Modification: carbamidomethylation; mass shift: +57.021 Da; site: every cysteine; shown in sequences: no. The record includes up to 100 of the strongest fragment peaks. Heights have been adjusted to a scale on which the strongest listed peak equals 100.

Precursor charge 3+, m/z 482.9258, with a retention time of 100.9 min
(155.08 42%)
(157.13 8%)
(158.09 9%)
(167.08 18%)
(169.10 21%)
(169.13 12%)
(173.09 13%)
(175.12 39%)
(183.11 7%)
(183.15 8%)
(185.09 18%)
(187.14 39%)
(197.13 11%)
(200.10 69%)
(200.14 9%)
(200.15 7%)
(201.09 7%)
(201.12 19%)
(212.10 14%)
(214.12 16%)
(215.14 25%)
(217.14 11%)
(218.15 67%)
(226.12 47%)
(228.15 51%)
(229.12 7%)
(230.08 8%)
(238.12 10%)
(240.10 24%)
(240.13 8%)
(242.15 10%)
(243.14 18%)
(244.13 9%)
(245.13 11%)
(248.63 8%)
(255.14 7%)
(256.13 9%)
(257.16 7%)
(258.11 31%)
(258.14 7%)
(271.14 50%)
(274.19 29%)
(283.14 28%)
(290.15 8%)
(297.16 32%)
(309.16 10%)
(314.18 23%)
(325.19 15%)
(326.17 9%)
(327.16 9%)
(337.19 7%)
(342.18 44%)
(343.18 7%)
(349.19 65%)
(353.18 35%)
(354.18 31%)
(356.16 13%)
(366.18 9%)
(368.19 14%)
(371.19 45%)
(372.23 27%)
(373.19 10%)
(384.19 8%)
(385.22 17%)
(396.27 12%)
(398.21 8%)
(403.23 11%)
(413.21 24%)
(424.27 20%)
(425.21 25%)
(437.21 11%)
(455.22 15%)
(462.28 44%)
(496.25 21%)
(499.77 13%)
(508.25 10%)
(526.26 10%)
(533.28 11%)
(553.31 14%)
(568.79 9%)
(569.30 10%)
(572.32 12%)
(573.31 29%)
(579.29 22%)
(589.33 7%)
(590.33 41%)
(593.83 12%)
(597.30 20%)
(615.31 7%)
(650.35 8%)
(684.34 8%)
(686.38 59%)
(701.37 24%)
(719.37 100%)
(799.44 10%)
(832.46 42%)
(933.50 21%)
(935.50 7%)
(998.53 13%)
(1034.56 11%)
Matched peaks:
ion	m/z
y6	719.37
int. AAG	200.10
y2	218.15
y3	349.19
b4	271.14
int. AAT-H2O	226.12
int. LEQ	371.19
y4	462.28
b5	342.18
y7	832.46
y5	590.33
int. LEQ-H2O	353.18
y5-NH3	573.31
y6-H2O	701.37
b6	413.21
a5	314.18
y8	933.50
b7-H2O	496.25
b8-H2O	597.30
y2-NH3	201.12
a4	243.14
a6	385.22
b3	214.12
y9	1034.56
int. QLM	373.19
y2-H2O	200.14
int. AAT	244.13
b8	615.31
Candidate peptides: {"AAAGAATTLEQLMAK": "99%"}
Modifications: none | Theoretical neutral mass: 1445.7548 Da | Share of listed intensity explained: 46% | Bonds covered: 11 of 14 | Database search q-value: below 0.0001 | Protein match: Translation initiation factor IF-2 (infB, Q5LWL4) | Protein positions: 610-624 | Protein's organism: Ruegeria pomeroyi | Order not fixed by the main ion series: A14-K15
Probable second peptide in the scan: RAPVEVFHEALDNIKPSVEVR, 5+, precursor 481.86. Ions: y1 175.12, b2 228.15, y2 274.19, y3 403.23, b4 424.27, y5 589.33, y6 686.38

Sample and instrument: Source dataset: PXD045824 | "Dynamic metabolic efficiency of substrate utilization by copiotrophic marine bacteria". Organisms in this study: Alteromonas macleodii and Ruegeria pomeroyi DSS-3. Conditions of this sample: strain: DSS-3; material: cells; medium: glucose + acetate. Cleavage enzyme: trypsin. MS/MS acquired on Orbitrap Fusion.